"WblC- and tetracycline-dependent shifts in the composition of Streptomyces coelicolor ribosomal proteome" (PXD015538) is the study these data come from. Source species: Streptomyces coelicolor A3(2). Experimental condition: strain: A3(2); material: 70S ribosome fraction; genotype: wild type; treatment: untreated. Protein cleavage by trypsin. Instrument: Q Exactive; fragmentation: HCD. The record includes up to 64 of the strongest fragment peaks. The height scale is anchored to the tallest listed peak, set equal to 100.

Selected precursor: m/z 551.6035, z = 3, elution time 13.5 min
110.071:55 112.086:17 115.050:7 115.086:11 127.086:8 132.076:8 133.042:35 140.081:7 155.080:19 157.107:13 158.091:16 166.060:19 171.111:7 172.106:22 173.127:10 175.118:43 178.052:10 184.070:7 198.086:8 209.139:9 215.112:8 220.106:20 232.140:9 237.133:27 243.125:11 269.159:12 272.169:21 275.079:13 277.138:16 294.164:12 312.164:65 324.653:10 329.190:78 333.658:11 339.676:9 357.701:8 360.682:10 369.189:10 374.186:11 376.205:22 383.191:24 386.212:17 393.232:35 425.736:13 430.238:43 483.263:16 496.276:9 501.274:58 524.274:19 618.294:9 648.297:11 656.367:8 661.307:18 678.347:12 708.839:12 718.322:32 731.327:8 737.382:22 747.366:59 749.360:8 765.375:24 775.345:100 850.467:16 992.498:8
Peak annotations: 175.12 y1 +R; 232.14 y2 +G; 329.19 y3 +P; 430.24 y4 +T; 501.27 y5 +A; 661.31 y6 +C[Carbamidomethyl]; 718.32 y7 +G; 775.35 y8 +G; 708.84 y14^2; 237.13 b2 +VH; 393.23 b3 +R; 524.27 b4 +M; 678.35 b6 +PG; 339.68 b6^2; 765.38 b7 +S; 383.19 b7^2; 992.50 b10 +IGG; 157.11 y1-H2O; 158.09 y1-NH3; 215.11 y2-NH3; 312.16 y3-NH3; 483.26 y5-H2O; 376.21 b3-NH3; 747.37 b7-H2O; 374.19 b7-H2O^2; 731.33 b15-NH3^2; 209.14 a2; 496.28 a4; 737.38 a7; 115.05 int GG; 127.09 int PG-CO; 155.08 int PG; 171.11 int IG; 275.08 int GGC[Carbamidomethyl]; 294.16 int HR; 110.07 imm. H; 112.09 imm. R-NH3; 133.04 imm. C(cam)
Suggested sequence: VHRMPGSIGGC[Carbamidomethyl]ATPGR 99%
Molecular formula: C67H113N25O20S2 | Theoretical neutral mass: 1651.8035 Da | Precursor mass error: -9.0 ppm | Matched intensity: 76% | Cleavages seen: 13 of 15 | Protein match: Large ribosomal subunit protein uL3 (rplC, Q9L0E0) | Location: 143-158 | Species: Streptomyces coelicolor | Neutral mass: 1651.789 Da